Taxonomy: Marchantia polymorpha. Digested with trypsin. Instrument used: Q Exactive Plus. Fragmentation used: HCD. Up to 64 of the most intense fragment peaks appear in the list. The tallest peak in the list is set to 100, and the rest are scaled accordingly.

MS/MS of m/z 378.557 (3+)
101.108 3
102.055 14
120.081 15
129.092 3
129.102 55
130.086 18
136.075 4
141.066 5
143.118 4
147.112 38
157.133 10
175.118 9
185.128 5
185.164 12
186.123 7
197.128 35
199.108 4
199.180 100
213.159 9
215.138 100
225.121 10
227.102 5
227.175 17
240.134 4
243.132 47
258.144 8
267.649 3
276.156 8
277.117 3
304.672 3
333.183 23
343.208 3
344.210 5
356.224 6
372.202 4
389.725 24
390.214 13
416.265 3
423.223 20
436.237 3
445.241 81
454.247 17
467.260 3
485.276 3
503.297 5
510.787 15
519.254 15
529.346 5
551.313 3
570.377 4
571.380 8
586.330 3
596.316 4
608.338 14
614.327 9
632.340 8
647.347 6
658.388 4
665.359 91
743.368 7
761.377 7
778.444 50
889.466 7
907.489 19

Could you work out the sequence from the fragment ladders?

For precursor m/z 378.557 and charge 3+: neutral mass 1132.649 Da.

y ions, from the C-terminus, starting at water plus a proton (19.018):
y1 147.112: +128.094 = K
y2 276.156: +129.044 = E
y3 423.223: +147.067 = F
y4 551.313: +128.090 = K
y5 608.338: +57.025 = G
y6 665.359: +57.021 = G
y7 778.444: +113.085 = L/I
y8 907.489: +129.045 = E
From the final y ion to the full peptide (MH+): 226.17 = a gap consistent with L/I + L/I

Partial sequence: <226.17>ELGGKFEK. L stands for leucine or isoleucine, which have the same mass.

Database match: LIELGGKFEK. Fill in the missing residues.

LI weighs 226.168, for the gap of 226.17.
Total: 1132.649 Da calculated, 1132.649 Da from the precursor.

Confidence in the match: secure
Labelled peaks:
101.108: imm(K)
102.055: imm(E)
120.081: imm(F)
129.102: y1-H2O
130.086: y1-NH3
147.112: y1
186.123: GK internal
199.180: a2
215.138: IE-CO internal
225.121: IE-H2O internal
227.175: b2
243.132: IE internal
258.144: y2-H2O
267.649: y4-NH3++
276.156: y2
277.117: FE internal
304.672: y5++
333.183: y6++
389.725: y7++
390.214: GGKF internal
423.223: y3
445.241: y8-H2O++
454.247: y8++
485.276: b9-H2O++
510.787: y9++
551.313: y4
608.338: y5
647.347: y6-H2O
665.359: y6
778.444: y7
907.489: y8